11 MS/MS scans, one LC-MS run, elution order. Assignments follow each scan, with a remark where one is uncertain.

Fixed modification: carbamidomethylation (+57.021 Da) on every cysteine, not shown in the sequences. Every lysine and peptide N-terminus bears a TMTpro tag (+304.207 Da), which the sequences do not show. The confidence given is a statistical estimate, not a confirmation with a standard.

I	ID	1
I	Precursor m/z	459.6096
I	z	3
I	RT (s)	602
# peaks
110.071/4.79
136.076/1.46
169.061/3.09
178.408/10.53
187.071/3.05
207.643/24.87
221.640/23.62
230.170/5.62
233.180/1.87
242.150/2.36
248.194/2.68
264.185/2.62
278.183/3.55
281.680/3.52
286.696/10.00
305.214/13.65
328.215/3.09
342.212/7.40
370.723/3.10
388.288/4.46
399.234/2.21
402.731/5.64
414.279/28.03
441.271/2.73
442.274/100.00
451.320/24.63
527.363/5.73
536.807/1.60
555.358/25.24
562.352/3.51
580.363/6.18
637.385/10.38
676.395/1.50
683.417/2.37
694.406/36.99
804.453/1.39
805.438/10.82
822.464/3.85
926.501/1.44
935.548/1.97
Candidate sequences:
1. HLQGGEK [very strong]
Peak labels: immonium H (110.071) | internal GE-H2O (169.061) | internal GE (187.071) | b1++ (221.640) | internal LQ (242.150) | b2++ (278.183) | y2-H2O++ (281.680) | cleaved tag (305.214) | b3++ (342.212) | b4++ (370.723) | b5++ (399.234) | y5-H2O++ (402.731) | a1+ (414.279) | b1+ (442.274) | y1+ (451.320) | a2+ (527.363) | b2+ (555.358) | y2-H2O+ (562.352) | y2+ (580.363) | y3+ (637.385) | y4-H2O+ (676.395) | b3+ (683.417) | y4+ (694.406) | y5-H2O+ (804.453) | y5-NH3+ (805.438) | y5+ (822.464) | b6+ (926.501) | y6+ (935.548)

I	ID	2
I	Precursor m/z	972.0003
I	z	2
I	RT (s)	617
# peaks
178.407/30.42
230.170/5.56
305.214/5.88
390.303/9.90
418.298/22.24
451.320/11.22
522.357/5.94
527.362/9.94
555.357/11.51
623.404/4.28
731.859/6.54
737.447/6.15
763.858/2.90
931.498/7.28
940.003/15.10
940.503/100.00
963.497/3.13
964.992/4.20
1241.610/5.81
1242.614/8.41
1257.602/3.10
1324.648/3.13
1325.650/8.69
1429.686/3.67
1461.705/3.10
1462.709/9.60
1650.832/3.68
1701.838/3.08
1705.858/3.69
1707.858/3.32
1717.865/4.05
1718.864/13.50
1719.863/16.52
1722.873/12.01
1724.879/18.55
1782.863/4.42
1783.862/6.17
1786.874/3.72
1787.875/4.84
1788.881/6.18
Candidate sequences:
1. IHM(ox)GSCAENTAK [very strong]
Peak labels: cleaved tag (305.214) | a1+ (390.303) | b1+ (418.298) | y1+ (451.320) | y2+ (522.357) | a2+ (527.362) | b2+ (555.357) | y3+ (623.404) | y4+ (737.447) | parent-CH4SO++ (940.003) | parent-NH3++ (963.497) | y9+ (1241.610) | y9+ isotope (1242.614) | y10-CH4SO+ (1324.648) | y11-CH4SO+ (1461.705)

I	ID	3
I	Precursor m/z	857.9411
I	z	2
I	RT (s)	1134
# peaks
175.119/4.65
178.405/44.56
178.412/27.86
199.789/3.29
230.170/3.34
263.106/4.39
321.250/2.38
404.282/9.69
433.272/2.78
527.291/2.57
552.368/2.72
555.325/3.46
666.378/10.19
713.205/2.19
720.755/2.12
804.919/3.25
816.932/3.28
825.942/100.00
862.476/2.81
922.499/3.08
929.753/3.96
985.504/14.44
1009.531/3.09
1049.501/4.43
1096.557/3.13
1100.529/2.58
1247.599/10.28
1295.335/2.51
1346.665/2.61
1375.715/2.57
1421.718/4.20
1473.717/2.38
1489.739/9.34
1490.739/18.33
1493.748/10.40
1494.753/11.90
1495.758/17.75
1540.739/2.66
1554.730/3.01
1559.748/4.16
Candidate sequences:
1. VFDQQSSPM(ox)VTR [strong]
Peak labels: y1+ (175.119) | b1+ (404.282) | y5-CH4SO+ (555.325) | b3+ (666.378) | parent-CH4SO++ (825.942) | b5+ (922.499) | y9-CH4SO+ (985.504) | b6+ (1009.531) | y9+ (1049.501) | b7+ (1096.557) | y10-CH4SO+ (1100.529) | y11-CH4SO+ (1247.599) | b10-CH4SO+ (1375.715)

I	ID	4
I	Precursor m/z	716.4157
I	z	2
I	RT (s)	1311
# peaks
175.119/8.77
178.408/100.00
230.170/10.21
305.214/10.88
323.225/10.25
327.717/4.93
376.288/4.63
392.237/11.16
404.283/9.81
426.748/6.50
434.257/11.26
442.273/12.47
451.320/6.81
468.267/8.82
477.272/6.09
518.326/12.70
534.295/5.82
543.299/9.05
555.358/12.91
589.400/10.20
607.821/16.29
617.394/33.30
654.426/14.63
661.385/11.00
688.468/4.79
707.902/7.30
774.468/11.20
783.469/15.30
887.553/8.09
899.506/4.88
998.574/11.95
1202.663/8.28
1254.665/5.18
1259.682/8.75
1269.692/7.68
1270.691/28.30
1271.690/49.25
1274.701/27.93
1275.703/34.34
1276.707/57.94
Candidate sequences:
1. EVQILQQNR [strong]
Peak labels: y1+ (175.119) | cleaved tag (305.214) | b1+ (434.257) | b3+ (661.385) | parent-NH3++ (707.902) | b4+ (774.468) | b5+ (887.553) | y7+ (899.506) | y8+ (998.574)

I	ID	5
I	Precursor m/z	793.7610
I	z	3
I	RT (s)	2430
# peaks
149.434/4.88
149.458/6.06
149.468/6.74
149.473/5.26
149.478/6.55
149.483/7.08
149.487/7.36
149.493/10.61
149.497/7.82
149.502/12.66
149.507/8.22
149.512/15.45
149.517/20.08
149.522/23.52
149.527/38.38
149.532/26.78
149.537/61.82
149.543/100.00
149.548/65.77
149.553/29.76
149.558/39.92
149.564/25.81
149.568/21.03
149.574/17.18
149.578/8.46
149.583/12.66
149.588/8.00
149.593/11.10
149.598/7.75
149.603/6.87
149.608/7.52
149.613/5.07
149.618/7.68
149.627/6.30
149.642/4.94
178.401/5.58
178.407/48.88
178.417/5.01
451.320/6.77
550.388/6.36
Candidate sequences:
1. EISIMQQCDSPHVVK [weak]
Peak labels: y1+ (451.320) | y2+ (550.388)

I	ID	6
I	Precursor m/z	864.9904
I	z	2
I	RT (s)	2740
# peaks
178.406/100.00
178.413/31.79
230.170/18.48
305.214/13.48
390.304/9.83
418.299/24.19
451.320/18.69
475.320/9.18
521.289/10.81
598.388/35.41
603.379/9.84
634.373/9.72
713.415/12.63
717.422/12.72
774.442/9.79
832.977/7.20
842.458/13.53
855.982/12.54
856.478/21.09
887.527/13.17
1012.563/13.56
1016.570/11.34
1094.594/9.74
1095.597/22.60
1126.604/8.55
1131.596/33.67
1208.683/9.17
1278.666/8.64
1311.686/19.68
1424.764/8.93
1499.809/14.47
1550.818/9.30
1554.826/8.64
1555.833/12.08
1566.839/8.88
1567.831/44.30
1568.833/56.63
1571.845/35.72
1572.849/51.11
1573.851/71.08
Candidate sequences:
1. LGQNGIEDFK [very strong]
Peak labels: cleaved tag (305.214) | a1+ (390.304) | b1+ (418.299) | y1+ (451.320) | b2+ (475.320) | y2+ (598.388) | b3+ (603.379) | y3+ (713.415) | b4+ (717.422) | b5+ (774.442) | y4+ (842.458) | parent-H2O++ (855.982) | parent-NH3++ (856.478) | b6+ (887.527) | y6+ (1012.563) | b7+ (1016.570) | y7+ (1126.604) | b8+ (1131.596) | b9+ (1278.666) | y9+ (1311.686)

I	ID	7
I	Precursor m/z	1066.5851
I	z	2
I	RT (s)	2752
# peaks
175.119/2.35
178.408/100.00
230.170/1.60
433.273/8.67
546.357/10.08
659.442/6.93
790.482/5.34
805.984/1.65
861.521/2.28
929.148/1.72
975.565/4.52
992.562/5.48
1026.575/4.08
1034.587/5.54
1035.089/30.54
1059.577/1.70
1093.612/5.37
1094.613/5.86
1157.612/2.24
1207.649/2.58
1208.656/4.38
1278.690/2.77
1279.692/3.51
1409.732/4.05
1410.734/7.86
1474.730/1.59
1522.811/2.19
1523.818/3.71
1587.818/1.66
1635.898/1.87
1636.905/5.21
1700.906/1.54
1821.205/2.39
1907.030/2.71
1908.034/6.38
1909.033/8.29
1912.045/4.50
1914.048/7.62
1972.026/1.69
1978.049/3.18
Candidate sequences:
1. QLIMANPQM(ox)QQLIQR [strong]
Peak labels: y1+ (175.119) | b1+ (433.273) | b2+ (546.357) | b3+ (659.442) | b4+ (790.482) | b5+ (861.521) | b6+ (975.565) | parent-CH4SO++ (1034.587) | y9-CH4SO+ (1093.612) | y9-CH4SO+ isotope (1094.613) | y9+ (1157.612) | y10-CH4SO+ (1207.649) | y11-CH4SO+ (1278.690) | y11-CH4SO+ isotope (1279.692) | y12-CH4SO+ (1409.732) | y13-CH4SO+ (1522.811) | y13-CH4SO+ isotope (1523.818) | y14-CH4SO+ (1635.898)

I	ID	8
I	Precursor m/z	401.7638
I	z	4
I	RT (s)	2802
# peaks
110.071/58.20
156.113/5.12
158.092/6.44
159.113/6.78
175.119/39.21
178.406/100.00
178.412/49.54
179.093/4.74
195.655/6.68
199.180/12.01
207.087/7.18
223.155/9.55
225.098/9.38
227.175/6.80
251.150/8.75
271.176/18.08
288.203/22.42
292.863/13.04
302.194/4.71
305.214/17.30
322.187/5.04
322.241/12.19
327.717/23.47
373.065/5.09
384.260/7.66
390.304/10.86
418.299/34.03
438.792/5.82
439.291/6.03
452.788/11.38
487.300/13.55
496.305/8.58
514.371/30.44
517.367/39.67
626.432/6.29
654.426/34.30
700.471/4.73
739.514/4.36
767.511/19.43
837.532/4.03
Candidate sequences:
1. IVHIHSVIILR [very strong]
Peak labels: immonium H (110.071) | y1-NH3+ (158.092) | y1+ (175.119) | internal II-CO (199.180) | internal HS-H2O (207.087) | internal HI-CO (223.155) | internal HS (225.098) | internal II (227.175) | internal HI (251.150) | y2-NH3+ (271.176) | y2+ (288.203) | b5+++ (302.194) | cleaved tag (305.214) | b3++ (327.717) | b4++ (384.260) | a1+ (390.304) | b1+ (418.299) | b5++ (452.788) | b6-H2O++ (487.300) | b6++ (496.305) | y4+ (514.371) | b2+ (517.367) | a3+ (626.432) | b3+ (654.426) | y6+ (700.471) | a4+ (739.514) | b4+ (767.511) | y7+ (837.532)

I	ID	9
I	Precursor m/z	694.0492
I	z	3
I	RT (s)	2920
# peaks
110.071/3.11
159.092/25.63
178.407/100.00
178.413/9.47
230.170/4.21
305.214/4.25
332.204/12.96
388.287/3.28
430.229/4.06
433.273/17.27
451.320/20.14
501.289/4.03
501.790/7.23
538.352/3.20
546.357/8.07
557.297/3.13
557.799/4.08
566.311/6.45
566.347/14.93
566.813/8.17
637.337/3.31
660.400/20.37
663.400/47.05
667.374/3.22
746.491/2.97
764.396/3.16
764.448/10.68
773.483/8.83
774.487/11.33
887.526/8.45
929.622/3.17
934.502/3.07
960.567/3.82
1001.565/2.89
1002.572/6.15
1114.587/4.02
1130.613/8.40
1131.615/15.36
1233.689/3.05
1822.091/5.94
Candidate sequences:
1. QLNLNNEWTPDK [very strong]
Peak labels: immonium W (159.092) | cleaved tag (305.214) | y3++ (332.204) | b1+ (433.273) | y1+ (451.320) | b2+ (546.357) | y2+ (566.347) | b3+ (660.400) | y3+ (663.400) | y4+ (764.448) | b4+ (773.483) | b5+ (887.526) | b6+ (1001.565) | b7+ (1130.613)

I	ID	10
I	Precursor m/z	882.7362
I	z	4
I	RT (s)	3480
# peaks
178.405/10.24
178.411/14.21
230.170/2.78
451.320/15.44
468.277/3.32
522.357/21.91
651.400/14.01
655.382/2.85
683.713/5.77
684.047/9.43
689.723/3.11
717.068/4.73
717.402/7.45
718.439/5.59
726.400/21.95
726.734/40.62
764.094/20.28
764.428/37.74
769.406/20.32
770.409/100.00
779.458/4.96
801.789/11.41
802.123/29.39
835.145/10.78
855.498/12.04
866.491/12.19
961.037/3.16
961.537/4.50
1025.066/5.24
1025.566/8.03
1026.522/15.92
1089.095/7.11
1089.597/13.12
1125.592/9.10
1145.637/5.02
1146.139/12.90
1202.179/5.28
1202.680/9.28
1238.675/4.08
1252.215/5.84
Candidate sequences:
1. RPACTLKPECVQQLLVCSQEAK [very strong]
Peak labels: y1+ (451.320) | y2+ (522.357) | y3+ (651.400) | b12+++ (683.713) | b12+++ isotope (684.047) | b7++ (718.439) | b13+++ (726.400) | b13+++ isotope (726.734) | b14+++ (764.094) | b14+++ isotope (764.428) | y4+ (779.458) | b15+++ (801.789) | b15+++ isotope (802.123) | y5+ (866.491) | b11++ (961.037) | b11++ isotope (961.537) | b12++ (1025.066) | b12++ isotope (1025.566) | y6+ (1026.522) | b13++ (1089.095) | b13++ isotope (1089.597) | y7+ (1125.592) | b14++ (1145.637) | b14++ isotope (1146.139) | b15++ (1202.179) | b15++ isotope (1202.680) | y8+ (1238.675)

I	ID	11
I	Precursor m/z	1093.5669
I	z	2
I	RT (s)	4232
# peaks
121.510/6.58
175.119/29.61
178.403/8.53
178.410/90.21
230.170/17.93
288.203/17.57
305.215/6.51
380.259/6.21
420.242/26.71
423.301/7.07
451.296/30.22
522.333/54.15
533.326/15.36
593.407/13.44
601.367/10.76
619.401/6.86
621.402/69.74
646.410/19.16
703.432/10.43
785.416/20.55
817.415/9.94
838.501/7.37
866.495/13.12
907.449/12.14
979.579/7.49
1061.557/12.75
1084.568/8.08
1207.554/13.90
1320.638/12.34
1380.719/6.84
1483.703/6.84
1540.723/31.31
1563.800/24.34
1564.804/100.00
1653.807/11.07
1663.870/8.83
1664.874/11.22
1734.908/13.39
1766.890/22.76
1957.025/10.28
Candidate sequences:
1. DLLGYLNGEASTSASIDR [strong]
Peak labels: y1+ (175.119) | cleaved tag (305.215) | b1+ (420.242) | b2+ (533.326) | b3+ (646.410) | b4+ (703.432) | a5+ (838.501) | b5+ (866.495) | y9+ (907.449) | b6+ (979.579) | parent-H2O++ (1084.568) | y12+ (1207.554) | y13+ (1320.638) | y14+ (1483.703) | y15+ (1540.723) | y16+ (1653.807) | y17+ (1766.890)

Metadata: The sample derives from Homo sapiens. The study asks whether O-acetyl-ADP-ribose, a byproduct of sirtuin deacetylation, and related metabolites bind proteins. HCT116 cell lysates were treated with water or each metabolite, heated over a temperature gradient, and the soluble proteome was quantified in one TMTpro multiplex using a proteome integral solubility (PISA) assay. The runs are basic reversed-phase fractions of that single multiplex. The sample: strain: HCT116; material: cell lysate; extract: soluble fraction after 48-58 °C heat gradient; multiplexed treatments: water control, O-acetyl-ADP-ribose, ADP-ribose, nicotinamide, NAD, AMP (1 mM each). Peptides were generated by digestion with trypsin. Acquisition: HCD on Orbitrap Fusion Lumos.